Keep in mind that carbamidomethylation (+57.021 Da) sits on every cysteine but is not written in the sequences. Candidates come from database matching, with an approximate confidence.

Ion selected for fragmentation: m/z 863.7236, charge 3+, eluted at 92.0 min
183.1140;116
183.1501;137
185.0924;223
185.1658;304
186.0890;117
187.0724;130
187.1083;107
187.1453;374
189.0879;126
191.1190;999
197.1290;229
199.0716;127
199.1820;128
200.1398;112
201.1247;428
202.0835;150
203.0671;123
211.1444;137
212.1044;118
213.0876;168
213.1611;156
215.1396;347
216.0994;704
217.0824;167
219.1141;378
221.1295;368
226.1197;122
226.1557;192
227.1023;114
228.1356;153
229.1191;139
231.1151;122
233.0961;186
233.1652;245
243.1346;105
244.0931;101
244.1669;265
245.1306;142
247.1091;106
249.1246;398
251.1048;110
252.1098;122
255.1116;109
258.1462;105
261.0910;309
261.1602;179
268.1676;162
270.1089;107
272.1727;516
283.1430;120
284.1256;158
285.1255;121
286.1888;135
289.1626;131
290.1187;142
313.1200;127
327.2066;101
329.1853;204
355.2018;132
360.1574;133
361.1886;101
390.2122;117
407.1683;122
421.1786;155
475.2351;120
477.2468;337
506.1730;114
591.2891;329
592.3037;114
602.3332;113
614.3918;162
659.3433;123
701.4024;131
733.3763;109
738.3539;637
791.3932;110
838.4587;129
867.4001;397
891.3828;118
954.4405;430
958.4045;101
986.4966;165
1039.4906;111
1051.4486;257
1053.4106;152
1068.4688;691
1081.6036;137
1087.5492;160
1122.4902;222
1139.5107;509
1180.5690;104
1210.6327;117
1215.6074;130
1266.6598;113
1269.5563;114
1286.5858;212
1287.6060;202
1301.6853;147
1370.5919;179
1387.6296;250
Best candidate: AFSDSTDYTTITFANSEFNSTNR
Conf.: 0.99
Modified residues: none
Molecular formula: C111H161N29O43
Monoisotopic mass: 2588.1303 Da
Intensity explained: 32%
Bond coverage: 13 of 22
Measured neutral mass: 2588.149 Da
Peptide ends: one end was not made by the enzyme
Order not shown by the fragments: A1-F2, S3-D4, S5-I11, N22-R23
Assignments:
a2	191.12
y9	1068.47
y6	738.35
y10	1139.51
y8	954.44
y7	867.40
b2	219.11
y4	477.25
y5	591.29
y9-NH3	1051.45
y12	1387.63
y10-NH3	1122.49
y11	1286.59
y12-NH3	1370.59
b4	421.18
y2	289.16
y3	390.21
y11-NH3	1269.56

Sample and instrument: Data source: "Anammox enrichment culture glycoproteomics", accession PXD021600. Species listed for the study: Candidatus Kuenenia stuttgartensis and Candidatus Brocadia sapporoensis. Sample details: material: enrichment culture biomass. Proteolytic enzyme: trypsin. The instrument was Q Exactive, and the fragmentation method was HCD.